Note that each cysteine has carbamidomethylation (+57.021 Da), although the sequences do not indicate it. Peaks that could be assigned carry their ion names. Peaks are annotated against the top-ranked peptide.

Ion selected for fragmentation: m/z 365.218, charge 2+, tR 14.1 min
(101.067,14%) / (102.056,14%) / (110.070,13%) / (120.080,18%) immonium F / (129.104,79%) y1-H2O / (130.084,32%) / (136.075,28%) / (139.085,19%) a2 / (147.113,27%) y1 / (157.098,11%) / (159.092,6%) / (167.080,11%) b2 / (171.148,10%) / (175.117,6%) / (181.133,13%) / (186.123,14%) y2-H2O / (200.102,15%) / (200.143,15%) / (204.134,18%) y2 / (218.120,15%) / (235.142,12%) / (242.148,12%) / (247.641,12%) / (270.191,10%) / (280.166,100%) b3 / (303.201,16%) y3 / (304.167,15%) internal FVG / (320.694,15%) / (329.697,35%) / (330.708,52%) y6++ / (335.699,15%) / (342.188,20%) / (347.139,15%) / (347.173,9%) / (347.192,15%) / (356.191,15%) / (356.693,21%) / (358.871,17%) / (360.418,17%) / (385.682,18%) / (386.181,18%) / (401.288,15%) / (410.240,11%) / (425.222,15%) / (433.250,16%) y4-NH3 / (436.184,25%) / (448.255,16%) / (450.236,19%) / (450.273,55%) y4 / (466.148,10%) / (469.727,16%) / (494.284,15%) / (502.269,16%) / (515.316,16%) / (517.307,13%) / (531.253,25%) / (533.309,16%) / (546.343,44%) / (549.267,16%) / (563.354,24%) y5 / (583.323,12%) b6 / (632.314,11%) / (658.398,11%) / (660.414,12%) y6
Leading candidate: S[-18.0106]PLFVGK
Certainty: highly likely
Alternatives: none
PTMs: dehydration on S1 | Elemental formula: C36H56N8O8 | Theoretical neutral mass: 728.4221 Da | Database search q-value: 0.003 | Protein match: Alpha-1-antiproteinase (SERPINA1, P34955) | Position in protein: 403-409 | Organism: Bos taurus | Precursor neutral mass: 728.421 Da | Order taken from the database: none

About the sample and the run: In terms of species, the sample is from Homo sapiens. Culture medium proteins acetone-precipitated, reduced (DTT), alkylated (iodoacetamide), trypsin digested; nanoLC (Ultimate3000) coupled to ZenoTOF 7600, DDA top 50, MaxQuant label-free quantification. Experimental condition: strain: SH-SY5Y; material: culture medium (secretome); differentiation: retinoic acid and BDNF; dose: 100 µg/mL; medium: DMEM with 10% FBS; method: nanoLC ZenoTOF 7600 DDA. The protein sample was treated with trypsin for digestion. Method used for fragmentation: HCD.